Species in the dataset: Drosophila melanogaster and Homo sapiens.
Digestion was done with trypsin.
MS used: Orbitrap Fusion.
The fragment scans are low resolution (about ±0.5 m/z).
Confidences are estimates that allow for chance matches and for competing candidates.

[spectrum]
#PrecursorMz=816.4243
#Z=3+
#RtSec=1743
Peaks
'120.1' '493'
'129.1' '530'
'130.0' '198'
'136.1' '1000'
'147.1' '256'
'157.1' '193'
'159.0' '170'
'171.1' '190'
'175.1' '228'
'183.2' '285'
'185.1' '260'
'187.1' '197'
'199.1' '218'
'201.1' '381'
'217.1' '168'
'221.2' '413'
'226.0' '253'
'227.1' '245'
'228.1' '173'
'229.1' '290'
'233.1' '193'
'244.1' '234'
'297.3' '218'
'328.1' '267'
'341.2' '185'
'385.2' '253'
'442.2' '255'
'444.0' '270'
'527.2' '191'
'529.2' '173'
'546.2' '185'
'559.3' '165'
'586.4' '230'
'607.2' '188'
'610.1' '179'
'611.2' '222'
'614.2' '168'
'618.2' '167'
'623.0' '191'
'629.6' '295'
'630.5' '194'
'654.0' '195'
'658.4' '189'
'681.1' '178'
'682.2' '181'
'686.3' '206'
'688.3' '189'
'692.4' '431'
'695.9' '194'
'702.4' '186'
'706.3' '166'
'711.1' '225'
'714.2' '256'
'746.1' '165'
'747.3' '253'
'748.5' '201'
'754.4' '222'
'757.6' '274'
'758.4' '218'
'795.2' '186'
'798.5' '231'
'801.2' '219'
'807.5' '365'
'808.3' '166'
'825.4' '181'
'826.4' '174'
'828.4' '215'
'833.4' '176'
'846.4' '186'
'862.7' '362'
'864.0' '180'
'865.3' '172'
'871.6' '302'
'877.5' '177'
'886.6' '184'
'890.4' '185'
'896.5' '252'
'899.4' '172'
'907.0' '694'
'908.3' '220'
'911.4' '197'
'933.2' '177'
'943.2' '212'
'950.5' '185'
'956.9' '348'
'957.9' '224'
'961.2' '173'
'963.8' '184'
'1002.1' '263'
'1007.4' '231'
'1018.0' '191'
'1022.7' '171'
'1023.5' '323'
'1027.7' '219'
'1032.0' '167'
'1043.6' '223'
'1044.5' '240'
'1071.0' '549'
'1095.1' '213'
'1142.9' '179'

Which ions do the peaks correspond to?
175.1 [y(1)], 385.2 [y(3)], 825.4 [y(7)], 896.5 [y(8)], 1043.6 [y(9)], 692.4 [y(12)^2], 871.6 [y(15)^2], 907.0 [y(16)^2], 956.9 [y(17)^2], 1071.0 [y(19)^2], 1142.9 [y(21)^2], 221.2 [b(2)], 706.3 [b(7)], 1032.0 [b(19)^2], 157.1 [y(1)-18], 807.5 [y(14)^2 or y(7)-18], 120.1 [F immonium], 136.1 [Y immonium]

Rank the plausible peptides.
1) YGSPMVAQVMPDKFANVNIPIR: confident